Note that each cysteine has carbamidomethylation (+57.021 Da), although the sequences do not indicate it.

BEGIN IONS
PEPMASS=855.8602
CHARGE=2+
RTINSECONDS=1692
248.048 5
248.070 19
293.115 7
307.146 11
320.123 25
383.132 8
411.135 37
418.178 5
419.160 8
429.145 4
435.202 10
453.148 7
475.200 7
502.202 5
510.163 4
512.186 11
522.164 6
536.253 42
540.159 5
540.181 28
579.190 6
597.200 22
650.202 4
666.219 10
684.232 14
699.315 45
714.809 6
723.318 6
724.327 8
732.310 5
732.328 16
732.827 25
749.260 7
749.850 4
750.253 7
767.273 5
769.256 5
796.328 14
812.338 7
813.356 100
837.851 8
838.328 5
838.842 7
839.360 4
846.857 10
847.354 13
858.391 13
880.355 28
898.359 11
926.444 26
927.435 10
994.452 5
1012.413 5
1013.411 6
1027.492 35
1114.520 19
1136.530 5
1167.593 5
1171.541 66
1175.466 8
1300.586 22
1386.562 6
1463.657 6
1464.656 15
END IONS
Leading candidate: SCYEGSTINYTQCK (0.99)
PTMs: only the fixed ones; Elemental formula: C70H107N19O27S2; Backbone bonds with an ion: 12 of 13; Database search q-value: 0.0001; Observed mass: 1709.706 Da; Order not shown by the fragments: C13-K14
What each peak is: 248.070 [b2], 293.115 [internal YE], 307.146 [y2], 411.135 [b3], 418.178 [y3-NH3], 435.202 [y3], 453.148 [internal CYE], 510.163 [internal CYEG], 512.186 [a4], 522.164 [b4-H2O], 536.253 [y4], 540.181 [b4], 579.190 [b5-H2O], 597.200 [b5], 666.219 [b6-H2O], 684.232 [b6], 699.315 [y5], 723.318 [y12-H2O++], 732.328 [y12++], 732.827 [y12++ 13C], 767.273 [b7-H2O], 796.328 [y6-NH3], 812.338 [y13++], 813.356 [y6], 846.857 [precursor-H2O++], 847.354 [precursor-NH3++], 880.355 [b8-H2O], 898.359 [b8], 926.444 [y7], 1012.413 [b9], 1013.411 [b9 13C], 1027.492 [y8], 1114.520 [y9], 1171.541 [y10], 1175.466 [b10], 1300.586 [y11], 1386.562 [b12-H2O], 1463.657 [y12]

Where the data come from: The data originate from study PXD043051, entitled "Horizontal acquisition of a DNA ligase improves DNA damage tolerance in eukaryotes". The sample derives from Adineta vaga. The sample: material: whole animal soluble protein extract. Enzyme: trypsin. MS/MS acquired on timsTOF Pro.